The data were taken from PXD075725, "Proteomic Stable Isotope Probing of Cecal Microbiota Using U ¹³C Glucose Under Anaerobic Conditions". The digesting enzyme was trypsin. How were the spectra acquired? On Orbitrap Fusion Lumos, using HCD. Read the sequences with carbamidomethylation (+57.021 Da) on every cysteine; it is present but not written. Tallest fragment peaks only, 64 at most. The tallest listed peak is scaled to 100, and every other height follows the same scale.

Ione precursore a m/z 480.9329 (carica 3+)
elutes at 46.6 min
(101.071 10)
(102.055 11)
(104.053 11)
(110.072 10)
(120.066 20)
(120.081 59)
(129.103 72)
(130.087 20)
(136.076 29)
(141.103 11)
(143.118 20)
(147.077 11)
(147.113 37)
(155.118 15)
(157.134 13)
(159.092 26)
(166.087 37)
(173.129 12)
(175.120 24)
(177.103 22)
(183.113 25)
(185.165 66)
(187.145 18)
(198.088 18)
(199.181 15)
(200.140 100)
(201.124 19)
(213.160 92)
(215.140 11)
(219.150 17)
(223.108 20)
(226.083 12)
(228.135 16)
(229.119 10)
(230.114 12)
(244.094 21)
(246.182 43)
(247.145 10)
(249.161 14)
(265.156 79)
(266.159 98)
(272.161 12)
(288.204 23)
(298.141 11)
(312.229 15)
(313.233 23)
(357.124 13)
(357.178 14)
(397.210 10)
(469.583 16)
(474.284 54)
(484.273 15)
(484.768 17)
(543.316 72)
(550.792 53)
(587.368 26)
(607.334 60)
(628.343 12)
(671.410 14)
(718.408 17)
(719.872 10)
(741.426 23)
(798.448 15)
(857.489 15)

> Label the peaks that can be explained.
y1 +K (147.11); y2 +V (246.18); y5 +PAE (543.32); y5++ (272.16); y6 +K (671.41); y7 +W (857.49); y9++ +DQ (550.79); y10++ +L (607.33); b2 +NL (228.14); y1-H2O (129.10); y1-NH3 (130.09); y8-H2O++ (484.27); y8-NH3++ (484.77); a2 (200.14); int. PAE (298.14); int. LDQ (357.18); int. PAEV (397.21); immonium Q (101.07); immonium E (102.06); immonium W (159.09)

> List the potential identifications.
NLLDQWKPAEVK
Assignment confidence: confident

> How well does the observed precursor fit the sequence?
The m/z should be 480.9330 in theory, so the error is -0.3 ppm.

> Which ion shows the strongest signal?
m/z: 200.140 | Ion: a2 | Description: the first 2 residues (NL), charge 1+, minus CO

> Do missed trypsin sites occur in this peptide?
No.